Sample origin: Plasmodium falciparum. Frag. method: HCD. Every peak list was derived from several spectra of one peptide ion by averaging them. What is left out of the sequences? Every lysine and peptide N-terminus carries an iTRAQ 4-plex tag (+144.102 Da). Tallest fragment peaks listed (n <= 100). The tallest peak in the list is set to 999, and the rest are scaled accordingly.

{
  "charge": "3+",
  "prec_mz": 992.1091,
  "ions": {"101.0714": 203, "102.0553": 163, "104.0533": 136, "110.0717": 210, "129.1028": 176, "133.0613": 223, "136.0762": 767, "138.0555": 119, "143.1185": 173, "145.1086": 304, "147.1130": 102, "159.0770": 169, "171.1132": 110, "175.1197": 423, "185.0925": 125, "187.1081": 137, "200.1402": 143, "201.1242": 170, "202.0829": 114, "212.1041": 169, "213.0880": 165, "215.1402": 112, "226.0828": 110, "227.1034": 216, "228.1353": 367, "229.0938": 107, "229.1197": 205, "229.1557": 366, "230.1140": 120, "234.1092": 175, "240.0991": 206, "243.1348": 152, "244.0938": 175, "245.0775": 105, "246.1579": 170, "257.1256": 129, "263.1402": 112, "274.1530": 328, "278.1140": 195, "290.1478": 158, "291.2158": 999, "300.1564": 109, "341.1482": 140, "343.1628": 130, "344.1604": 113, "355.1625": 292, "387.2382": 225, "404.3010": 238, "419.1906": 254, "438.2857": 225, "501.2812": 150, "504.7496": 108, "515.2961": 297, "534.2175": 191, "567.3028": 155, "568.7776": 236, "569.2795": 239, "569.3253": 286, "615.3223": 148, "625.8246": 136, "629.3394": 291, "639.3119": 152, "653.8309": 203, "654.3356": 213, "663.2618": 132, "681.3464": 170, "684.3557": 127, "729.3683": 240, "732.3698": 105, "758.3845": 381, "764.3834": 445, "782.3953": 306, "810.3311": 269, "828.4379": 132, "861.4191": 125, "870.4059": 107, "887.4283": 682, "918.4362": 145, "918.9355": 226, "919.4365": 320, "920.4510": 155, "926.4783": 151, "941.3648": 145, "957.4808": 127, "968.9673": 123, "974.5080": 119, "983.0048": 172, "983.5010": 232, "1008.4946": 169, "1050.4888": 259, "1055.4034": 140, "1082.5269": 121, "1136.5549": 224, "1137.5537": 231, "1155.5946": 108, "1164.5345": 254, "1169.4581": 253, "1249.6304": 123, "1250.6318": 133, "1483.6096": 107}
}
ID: ELQNEEYNLDVSNLNNMFEDEDR
Estimated probability: 0.99
PTMs: only the fixed ones
Calculated mass: 2973.3056 Da
Matched intensity: 32%
Bond coverage: 17 of 22
Order taken from the database: L9-V11, S12-L14
Fragment ions:
* 101.07 = Imm-Q
* 102.06 = Imm-E
* 104.05 = Imm-M
* 136.08 = Imm-Y
* 145.11 = cleaved tag
* 175.12 = y1
* 246.16 = a1
* 274.15 = b1
* 290.15 = y2
* 343.16 = int(NLD)
* 387.24 = b2
* 419.19 = y3
* 515.30 = b3
* 534.22 = y4
* 629.34 = b4
* 663.26 = y5
* 758.38 = b5
* 810.33 = y6
* 870.41 = b6-NH3
* 887.43 = b6
* 941.36 = y7
* 1050.49 = b7
* 1164.53 = b8
* 1169.46 = y9
* 1483.61 = y12